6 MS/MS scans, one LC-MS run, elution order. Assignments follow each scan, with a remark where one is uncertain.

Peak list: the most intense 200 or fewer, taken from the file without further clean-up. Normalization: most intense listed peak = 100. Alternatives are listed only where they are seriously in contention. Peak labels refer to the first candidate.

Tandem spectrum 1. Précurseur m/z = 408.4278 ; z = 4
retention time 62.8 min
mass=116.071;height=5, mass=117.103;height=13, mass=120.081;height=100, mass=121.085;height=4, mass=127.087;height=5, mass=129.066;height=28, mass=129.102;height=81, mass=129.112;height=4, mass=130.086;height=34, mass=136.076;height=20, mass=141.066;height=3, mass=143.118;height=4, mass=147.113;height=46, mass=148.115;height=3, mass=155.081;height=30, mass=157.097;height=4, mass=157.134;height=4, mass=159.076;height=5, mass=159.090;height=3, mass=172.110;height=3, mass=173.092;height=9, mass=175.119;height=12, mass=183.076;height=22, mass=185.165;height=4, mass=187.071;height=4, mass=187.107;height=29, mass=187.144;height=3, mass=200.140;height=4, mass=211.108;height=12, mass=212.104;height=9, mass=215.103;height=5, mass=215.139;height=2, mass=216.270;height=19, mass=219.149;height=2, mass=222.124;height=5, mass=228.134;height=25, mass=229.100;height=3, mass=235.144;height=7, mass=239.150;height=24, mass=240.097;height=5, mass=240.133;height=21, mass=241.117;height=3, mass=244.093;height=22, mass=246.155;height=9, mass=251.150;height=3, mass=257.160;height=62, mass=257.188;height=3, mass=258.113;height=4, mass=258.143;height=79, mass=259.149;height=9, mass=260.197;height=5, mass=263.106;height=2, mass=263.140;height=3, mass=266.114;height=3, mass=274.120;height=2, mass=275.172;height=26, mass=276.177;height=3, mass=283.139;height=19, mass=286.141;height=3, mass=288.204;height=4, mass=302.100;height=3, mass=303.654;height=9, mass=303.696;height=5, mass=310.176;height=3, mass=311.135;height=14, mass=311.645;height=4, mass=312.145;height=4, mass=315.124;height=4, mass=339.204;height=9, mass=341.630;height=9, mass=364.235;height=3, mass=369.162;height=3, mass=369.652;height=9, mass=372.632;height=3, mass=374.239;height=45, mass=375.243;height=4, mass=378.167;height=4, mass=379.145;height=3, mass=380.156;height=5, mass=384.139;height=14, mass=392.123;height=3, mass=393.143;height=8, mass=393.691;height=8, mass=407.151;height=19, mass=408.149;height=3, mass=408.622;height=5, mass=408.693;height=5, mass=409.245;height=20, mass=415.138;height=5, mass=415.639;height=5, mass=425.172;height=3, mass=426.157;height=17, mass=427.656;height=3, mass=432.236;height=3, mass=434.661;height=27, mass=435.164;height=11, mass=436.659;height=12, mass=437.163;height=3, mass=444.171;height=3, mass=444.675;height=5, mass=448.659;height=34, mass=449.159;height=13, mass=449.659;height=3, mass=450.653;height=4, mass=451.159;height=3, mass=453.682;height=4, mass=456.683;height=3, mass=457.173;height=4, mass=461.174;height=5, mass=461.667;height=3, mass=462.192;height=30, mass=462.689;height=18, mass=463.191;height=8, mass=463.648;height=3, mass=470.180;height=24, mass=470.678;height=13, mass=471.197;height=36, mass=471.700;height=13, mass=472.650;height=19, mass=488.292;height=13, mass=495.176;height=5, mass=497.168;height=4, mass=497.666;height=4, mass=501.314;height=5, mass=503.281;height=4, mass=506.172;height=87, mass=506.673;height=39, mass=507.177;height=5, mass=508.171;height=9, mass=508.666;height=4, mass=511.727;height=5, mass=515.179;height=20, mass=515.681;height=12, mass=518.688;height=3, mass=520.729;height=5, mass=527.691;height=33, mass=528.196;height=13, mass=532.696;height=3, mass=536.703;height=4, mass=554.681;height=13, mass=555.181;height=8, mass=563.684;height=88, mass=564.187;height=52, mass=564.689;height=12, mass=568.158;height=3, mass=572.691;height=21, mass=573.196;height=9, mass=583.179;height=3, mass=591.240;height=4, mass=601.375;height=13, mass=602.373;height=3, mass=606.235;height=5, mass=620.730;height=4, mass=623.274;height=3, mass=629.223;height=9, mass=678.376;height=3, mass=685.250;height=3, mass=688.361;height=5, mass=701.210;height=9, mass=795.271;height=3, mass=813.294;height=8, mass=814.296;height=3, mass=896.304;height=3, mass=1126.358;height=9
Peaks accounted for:
147.11,y1
275.17,y2
374.24,y3
378.17,y6++
471.20,y8++
520.73,y9++
258.11,b3
444.17,b5
591.24,b6
129.10,y1-H2O
130.09,y1-NH3
257.16,y2-H2O
258.14,y2-NH3
369.16,y6-H2O++
369.65,y6-NH3++
462.19,y8-H2O++
511.73,y9-H2O++
183.08,b2-H2O
240.10,b3-H2O
311.14,b4-H2O
426.16,b5-H2O
1126.36,b11-H2O
173.09,a2
244.09,int GAD
286.14,int VGE
120.08,immonium F
121.09,immonium F M+1
148.12,y1 M+1
259.15,y2-NH3 M+1
276.18,y2 M+1
375.24,y3 M+1
462.69,y8-H2O++ M+1
463.19,y8-H2O++ M+2
471.70,y8++ M+1
Possible peptides:
  EAGADFVGEDDLVQK plus a calcium ion in place of two protons (+37.947 Da), site not determined (confidence 90%)
Precursor neutral mass: 1629.682 Da

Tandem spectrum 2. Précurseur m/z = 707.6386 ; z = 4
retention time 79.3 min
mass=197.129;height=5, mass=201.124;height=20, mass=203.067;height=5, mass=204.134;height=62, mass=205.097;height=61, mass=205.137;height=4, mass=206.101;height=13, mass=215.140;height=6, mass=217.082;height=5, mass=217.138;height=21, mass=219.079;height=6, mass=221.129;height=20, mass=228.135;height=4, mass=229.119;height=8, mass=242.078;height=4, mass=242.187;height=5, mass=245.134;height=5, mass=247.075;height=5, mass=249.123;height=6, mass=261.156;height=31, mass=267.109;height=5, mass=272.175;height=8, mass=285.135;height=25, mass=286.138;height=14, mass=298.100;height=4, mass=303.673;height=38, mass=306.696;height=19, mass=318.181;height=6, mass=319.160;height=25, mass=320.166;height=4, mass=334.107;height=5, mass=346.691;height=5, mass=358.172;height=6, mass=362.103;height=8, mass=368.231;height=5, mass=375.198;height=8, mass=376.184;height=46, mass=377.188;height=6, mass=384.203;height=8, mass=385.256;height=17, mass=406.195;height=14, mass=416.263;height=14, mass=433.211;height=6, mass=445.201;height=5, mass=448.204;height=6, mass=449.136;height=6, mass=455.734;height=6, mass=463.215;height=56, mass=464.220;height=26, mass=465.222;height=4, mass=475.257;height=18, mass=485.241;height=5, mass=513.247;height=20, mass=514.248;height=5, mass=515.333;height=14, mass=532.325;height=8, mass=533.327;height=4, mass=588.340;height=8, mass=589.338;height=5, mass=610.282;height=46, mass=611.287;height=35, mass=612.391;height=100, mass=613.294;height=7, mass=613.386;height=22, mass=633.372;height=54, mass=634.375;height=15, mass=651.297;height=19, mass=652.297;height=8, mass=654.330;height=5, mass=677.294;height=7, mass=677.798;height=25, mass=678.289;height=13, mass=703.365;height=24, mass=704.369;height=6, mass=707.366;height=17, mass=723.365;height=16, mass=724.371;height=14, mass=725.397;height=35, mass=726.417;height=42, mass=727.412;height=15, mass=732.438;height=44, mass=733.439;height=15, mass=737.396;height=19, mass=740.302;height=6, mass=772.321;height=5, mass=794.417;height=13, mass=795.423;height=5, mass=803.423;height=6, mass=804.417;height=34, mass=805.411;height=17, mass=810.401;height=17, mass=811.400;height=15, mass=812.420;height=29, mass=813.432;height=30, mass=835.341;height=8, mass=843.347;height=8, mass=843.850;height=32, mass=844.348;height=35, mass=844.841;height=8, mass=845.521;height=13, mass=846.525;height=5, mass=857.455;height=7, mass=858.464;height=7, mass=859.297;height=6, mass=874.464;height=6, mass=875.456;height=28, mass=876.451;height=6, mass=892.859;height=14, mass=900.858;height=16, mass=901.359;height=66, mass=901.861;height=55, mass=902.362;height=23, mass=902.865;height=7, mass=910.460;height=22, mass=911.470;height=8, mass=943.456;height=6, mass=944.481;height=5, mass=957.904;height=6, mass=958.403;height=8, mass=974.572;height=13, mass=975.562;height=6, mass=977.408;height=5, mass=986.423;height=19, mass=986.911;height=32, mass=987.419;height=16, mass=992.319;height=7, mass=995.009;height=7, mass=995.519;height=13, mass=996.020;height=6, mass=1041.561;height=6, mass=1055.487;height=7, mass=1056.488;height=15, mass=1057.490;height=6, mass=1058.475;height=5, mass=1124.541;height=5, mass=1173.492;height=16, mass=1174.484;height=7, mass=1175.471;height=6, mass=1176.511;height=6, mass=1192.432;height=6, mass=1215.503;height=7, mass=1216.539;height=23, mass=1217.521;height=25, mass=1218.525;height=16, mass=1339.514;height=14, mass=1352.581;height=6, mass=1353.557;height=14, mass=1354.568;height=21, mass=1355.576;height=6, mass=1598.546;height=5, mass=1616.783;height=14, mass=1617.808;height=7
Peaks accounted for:
416.26,y3
515.33,y4
612.39,y5
306.70,y5++
726.42,y6
1041.56,y9
245.13,b2
857.46,b8
995.01,b18++
654.33,b6-H2O
217.14,a2
858.46,b8 M+1
995.52,b18++ M+1
996.02,b18++ M+2
Possible peptides:
  MLKPSN[+0.9840]GKIFIKGEEISDLNPVQLR (confidence 65%)
Precursor neutral mass: 2826.525 Da

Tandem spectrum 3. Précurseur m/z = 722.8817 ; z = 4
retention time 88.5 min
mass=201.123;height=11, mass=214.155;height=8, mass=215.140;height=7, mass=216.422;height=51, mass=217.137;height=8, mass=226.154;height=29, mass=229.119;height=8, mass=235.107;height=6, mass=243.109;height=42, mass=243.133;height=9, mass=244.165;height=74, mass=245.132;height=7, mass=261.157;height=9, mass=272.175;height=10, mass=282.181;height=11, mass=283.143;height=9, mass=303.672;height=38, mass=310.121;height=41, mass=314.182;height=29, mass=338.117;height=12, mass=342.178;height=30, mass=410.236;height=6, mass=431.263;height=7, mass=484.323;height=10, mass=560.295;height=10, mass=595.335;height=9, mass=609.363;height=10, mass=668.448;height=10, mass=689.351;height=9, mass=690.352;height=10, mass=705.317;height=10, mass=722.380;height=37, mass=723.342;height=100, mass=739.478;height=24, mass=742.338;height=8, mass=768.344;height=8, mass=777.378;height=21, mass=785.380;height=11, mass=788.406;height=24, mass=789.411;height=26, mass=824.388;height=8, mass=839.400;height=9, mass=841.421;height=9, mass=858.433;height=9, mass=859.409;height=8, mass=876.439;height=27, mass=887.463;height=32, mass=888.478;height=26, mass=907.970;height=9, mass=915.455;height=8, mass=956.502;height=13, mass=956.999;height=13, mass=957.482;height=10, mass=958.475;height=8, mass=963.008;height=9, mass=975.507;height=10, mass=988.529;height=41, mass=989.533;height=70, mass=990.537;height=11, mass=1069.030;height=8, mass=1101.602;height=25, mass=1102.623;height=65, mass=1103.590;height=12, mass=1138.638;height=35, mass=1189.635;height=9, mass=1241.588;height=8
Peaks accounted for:
244.17,y2
907.97,y16++
956.50,y17++
777.38,b6
876.44,b7
975.51,b8
226.15,y2-H2O
858.43,b7-H2O
859.41,b7-NH3
722.38,precursor++++
957.00,y17++ M+1
Possible peptides:
  EKYLNEVVPALTEKFNYTSVM[+15.9949]AVPK with an M+2 precursor (confidence 60%)
Precursor neutral mass: 2887.498 Da (M+2 peak)

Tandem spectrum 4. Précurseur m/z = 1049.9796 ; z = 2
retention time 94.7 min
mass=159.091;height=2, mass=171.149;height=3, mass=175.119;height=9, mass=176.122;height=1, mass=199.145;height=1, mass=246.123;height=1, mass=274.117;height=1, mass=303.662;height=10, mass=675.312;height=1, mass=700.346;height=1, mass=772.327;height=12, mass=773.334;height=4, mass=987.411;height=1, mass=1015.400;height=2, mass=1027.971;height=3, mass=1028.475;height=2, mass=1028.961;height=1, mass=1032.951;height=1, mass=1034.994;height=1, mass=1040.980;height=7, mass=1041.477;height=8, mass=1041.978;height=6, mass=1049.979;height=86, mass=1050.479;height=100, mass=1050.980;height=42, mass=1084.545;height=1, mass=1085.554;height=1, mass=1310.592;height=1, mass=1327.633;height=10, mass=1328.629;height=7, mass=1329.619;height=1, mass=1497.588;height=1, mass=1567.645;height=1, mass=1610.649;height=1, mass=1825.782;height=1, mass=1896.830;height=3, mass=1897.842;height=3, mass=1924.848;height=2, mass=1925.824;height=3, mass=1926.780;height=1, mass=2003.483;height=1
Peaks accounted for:
175.12,y1
1084.55,y9
1327.63,y11
199.15,b2
772.33,b6
1015.40,b8
1497.59,b12
1825.78,b15
1924.85,b16
1310.59,y11-NH3
1610.65,y13-NH3
171.15,a2
1040.98,precursor-H2O++
1049.98,precursor++
246.12,int SW-CO
274.12,int SW
159.09,immonium W
176.12,y1 M+1
773.33,b6 M+1
1041.48,precursor-H2O++ M+1
1041.98,precursor-H2O++ M+2
1050.48,precursor++ M+1
1050.98,precursor++ M+2
1085.55,y9 M+1
1328.63,y11 M+1
Possible peptides:
  VVSWYDNEMSYTSQLVR and a sodium ion in place of a proton (+21.982 Da), position not fixed by the fragments (confidence 40%)
Precursor neutral mass: 2097.945 Da

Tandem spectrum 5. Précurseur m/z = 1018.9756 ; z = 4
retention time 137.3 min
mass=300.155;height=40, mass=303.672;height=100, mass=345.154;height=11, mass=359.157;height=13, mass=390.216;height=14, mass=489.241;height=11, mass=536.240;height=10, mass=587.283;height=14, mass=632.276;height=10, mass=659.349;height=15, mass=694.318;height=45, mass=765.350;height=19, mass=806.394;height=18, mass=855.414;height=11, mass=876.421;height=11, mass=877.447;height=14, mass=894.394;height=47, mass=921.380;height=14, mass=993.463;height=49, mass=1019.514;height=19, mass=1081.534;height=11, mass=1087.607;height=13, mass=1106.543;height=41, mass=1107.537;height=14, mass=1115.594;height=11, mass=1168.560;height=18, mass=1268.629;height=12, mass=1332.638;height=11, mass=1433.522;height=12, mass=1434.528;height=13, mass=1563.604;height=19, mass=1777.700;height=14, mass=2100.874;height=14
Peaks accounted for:
489.24,y4
659.35,y6
877.45,y8
1081.53,y10
1168.56,y11
993.46,y37++++
345.15,b3
587.28,b5
Possible peptides:
  TGWIEILGAGM[+15.9949]VHPSVLEMSGVDSEEYSGFAFGLGQER with an M+1 precursor (confidence 30%)
  TGWIEILGAGMVHPSVLEM[+15.9949]SGVDSEEYSGFAFGLGQER with an M+1 precursor (confidence 30%)
Positional isomers that this scan does not fully resolve.
Precursor neutral mass: 4071.873 Da (M+1 peak)

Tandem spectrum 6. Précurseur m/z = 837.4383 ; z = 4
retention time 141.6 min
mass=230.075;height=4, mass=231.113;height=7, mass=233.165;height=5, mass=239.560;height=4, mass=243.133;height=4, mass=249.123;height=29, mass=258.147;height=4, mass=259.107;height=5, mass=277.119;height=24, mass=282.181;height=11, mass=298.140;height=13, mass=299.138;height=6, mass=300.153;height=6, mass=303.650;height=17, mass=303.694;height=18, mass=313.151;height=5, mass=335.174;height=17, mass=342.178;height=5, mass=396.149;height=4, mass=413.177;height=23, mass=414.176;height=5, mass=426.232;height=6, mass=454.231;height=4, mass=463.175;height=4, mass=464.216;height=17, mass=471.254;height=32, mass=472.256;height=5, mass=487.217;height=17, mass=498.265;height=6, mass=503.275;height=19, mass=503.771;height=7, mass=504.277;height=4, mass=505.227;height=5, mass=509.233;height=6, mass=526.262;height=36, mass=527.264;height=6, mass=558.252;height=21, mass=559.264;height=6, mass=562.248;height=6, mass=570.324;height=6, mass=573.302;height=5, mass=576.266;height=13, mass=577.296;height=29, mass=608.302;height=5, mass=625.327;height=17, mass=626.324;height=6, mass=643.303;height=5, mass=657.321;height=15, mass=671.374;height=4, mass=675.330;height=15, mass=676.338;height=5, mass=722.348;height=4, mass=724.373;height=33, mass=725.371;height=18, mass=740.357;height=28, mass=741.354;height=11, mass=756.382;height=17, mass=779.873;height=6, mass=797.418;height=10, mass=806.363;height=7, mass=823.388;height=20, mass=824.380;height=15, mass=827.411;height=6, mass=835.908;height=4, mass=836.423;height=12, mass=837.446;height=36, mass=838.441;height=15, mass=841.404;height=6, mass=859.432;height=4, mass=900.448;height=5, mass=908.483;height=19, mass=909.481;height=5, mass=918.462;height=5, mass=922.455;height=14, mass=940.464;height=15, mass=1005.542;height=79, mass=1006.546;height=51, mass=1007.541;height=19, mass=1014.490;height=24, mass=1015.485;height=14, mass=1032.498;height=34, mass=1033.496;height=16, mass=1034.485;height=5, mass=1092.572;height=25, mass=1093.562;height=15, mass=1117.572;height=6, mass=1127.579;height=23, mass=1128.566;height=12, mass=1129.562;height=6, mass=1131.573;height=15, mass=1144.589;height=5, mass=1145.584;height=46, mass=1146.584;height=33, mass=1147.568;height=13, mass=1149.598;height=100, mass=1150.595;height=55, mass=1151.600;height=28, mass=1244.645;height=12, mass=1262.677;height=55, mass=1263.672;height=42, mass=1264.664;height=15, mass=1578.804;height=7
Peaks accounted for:
335.17,y3
464.22,y4
577.30,y5
724.37,y6
908.48,y8
1005.54,y9
503.28,y9++
1092.57,y10
1149.60,y11
1262.68,y12
277.12,b2
505.23,b4
576.27,b5
675.33,b6
918.46,b8
1032.50,b9
1145.58,b10
573.30,b10++
722.35,b13++
1131.57,y11-H2O
259.11,b2-H2O
487.22,b4-H2O
558.25,b5-H2O
657.32,b6-H2O
900.45,b8-H2O
1014.49,b9-H2O
1127.58,b10-H2O
1128.57,b10-NH3
827.41,b15-NH3++
249.12,a2
230.08,int N[+0.9840]N
243.13,int LE
258.15,int IGS
282.18,int PAL
300.15,int IDA
313.15,int GSPA
342.18,int NNL
413.18,int PSNN
471.25,int KN[+0.9840]NI
526.26,int PSNNL
625.33,int PSNNLV
671.37,int PALFLE
472.26,int KN[+0.9840]NI M+1
527.26,int PSNNL M+1
676.34,b6 M+1
725.37,y6 M+1
909.48,y8 M+1
1006.55,y9 M+1
1007.54,y9 M+2
1015.49,b9-H2O M+1
1033.50,b9 M+1
1129.56,b10-NH3 M+1
1146.58,b10 M+1
1150.60,y11 M+1
1151.60,y11 M+2
1263.67,y12 M+1
Possible peptides:
  EFIDAVKN[+0.9840]NIPSNNLVDTVIGSPALFLEGMK (confidence 90%)
  EFIDAVKNN[+0.9840]IPSNNLVDTVIGSPALFLEGMK (confidence 5%)
Positional isomers that this scan does not fully resolve.
Calculated monoisotopic mass: 3345.7166 Da
Precursor neutral mass: 3345.724 Da
Residues the ladder does not order: E1-F2, I3-D4, K7-N8, P11-N13, N14-V19, A24-L25, G29-K31

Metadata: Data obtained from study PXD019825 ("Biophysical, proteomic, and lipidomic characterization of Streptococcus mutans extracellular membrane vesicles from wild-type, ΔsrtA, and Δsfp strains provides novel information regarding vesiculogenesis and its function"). Origin (species): Streptococcus mutans serotype C. Sample details: material: cytoplasmic membrane; medium: Terleckyj defined medium; genotype: wild type. The protease used was trypsin. Spectra were acquired on Q Exactive HF.